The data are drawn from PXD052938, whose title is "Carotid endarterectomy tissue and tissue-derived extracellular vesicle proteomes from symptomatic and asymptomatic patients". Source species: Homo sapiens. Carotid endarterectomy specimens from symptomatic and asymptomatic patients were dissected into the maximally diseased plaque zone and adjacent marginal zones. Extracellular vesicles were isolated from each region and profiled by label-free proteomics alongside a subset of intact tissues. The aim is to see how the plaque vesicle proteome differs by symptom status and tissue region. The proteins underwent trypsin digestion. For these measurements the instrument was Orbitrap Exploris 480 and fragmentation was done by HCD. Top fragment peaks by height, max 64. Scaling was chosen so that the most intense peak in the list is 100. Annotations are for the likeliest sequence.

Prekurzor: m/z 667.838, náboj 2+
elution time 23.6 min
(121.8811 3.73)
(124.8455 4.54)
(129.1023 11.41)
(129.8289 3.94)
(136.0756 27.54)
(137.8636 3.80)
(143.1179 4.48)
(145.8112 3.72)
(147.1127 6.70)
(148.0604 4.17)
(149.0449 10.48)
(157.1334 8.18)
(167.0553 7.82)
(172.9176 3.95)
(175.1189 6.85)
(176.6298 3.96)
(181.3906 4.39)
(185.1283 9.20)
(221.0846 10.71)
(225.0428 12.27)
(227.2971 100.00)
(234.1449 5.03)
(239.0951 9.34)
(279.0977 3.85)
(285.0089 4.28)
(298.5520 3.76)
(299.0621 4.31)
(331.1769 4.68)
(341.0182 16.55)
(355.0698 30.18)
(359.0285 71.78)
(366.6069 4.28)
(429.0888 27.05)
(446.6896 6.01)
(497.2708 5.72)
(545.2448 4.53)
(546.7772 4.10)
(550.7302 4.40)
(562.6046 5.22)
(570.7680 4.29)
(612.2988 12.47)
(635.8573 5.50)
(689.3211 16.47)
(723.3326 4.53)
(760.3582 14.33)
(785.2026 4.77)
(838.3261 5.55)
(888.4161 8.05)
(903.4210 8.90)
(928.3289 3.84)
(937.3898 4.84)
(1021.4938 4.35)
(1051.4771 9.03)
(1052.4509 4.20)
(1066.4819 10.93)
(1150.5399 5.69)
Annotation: 136.0756: immonium Y | 689.3211: y7 | 760.3582: y8 | 185.1283: b2 | 1051.4771: y10 | 157.1334: a2 | 888.4161: y9 | 1150.5399: y11 | 148.0604: y1
Candidate sequences:
- LAVYQAGAREGAE | 0.95
Monoisotopic mass: 1333.6626 Da; Cleavages seen: 6 of 12; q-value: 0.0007; Neutral mass: 1333.661 Da; Cleavage: one end was not made by the enzyme; Residues whose order the peaks leave open: L1-A2, G7-A12